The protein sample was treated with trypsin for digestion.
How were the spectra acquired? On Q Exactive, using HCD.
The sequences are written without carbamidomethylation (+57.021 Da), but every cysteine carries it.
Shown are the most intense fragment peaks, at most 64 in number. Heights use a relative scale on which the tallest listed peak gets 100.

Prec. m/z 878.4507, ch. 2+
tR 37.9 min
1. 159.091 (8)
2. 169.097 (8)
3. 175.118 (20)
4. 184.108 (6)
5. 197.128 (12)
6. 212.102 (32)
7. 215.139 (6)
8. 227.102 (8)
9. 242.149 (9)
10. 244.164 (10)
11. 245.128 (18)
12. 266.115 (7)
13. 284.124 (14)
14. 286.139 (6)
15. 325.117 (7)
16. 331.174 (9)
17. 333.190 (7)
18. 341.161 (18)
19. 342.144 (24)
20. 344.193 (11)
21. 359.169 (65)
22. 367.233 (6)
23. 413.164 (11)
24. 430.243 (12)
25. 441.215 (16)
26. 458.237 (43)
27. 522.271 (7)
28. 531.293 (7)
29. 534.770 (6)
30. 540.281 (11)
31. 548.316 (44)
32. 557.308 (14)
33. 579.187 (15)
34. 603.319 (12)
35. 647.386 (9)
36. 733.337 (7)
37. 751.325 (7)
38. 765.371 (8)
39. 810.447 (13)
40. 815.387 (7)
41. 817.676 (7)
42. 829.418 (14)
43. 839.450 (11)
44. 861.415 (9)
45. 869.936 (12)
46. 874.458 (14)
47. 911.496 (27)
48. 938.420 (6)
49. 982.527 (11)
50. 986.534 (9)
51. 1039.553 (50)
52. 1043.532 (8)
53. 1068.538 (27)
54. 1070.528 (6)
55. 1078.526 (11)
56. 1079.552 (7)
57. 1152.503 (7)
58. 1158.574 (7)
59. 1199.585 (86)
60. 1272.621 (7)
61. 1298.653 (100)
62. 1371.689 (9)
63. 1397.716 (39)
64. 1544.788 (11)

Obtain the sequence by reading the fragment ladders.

The 2+ precursor ion, m/z 878.4507, has neutral mass 1754.887 Da.

y ladder, starting at 19.018 for water plus a proton, read from the C-terminus:
y1 175.118: +156.100 = R
y(n) 548.316: +373.198 = residues not identified by this step
y(n) 647.386: +99.070 = V
y(n) 810.447: +163.061 = Y
y(n) 911.496: +101.049 = T
y(n) 982.527: +71.031 = A
y(n) 1039.553: +57.026 = G
y(n) 1199.585: +160.032 = C(+57.02)
y(n) 1298.653: +99.068 = V
y(n) 1397.716: +99.063 = V
y(n) 1544.788: +147.072 = F
MH+ minus the last y ion: 211.11 = maybe N + P; order not shown

b series (read from the N-terminus; start 1.007, a proton):
b2 212.102: +211.095 = maybe N + P; order not shown
b3 359.169: +147.067 = F
b4 458.237: +99.068 = V
b5 557.308: +99.071 = V

Combined: (211.095 Da)FVVCGATYV(373.198 Da)R. These steps give only the mass of each gap.

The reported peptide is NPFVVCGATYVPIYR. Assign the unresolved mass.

NP accounts for the 211.095 gap (calc. 211.096).
PIY accounts for the 373.198 gap (calc. 373.200).
Peptide mass: 1754.881 Da (calculated).

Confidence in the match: 0.99
Annotated peaks:
| m/z | ion |
|---|---|
| 1298.653 | y11 |
| 1199.585 | y10 |
| 359.169 | b3 |
| 1039.553 | y9 |
| 548.316 | y4 |
| 458.237 | b4 |
| 1397.716 | y12 |
| 212.102 | b2 |
| 911.496 | y7 |
| 342.144 | b3-NH3 |
| 175.118 | y1 |
| 245.128 | int PF |
| 341.161 | b3-H2O |
| 441.215 | b4-NH3 |
| 557.308 | b5 |
| 810.447 | y6 |
| 430.243 | a4 |
| 197.128 | int VP |
| 869.936 | prec-NH3 2+ |
| 540.281 | b5-NH3 |
| 1544.788 | y13 |
| 982.527 | y8 |
| 344.193 | int PFV |
| 331.174 | a3 |
| 647.386 | y5 |
| 531.293 | y4-NH3 |
| 184.108 | a2 |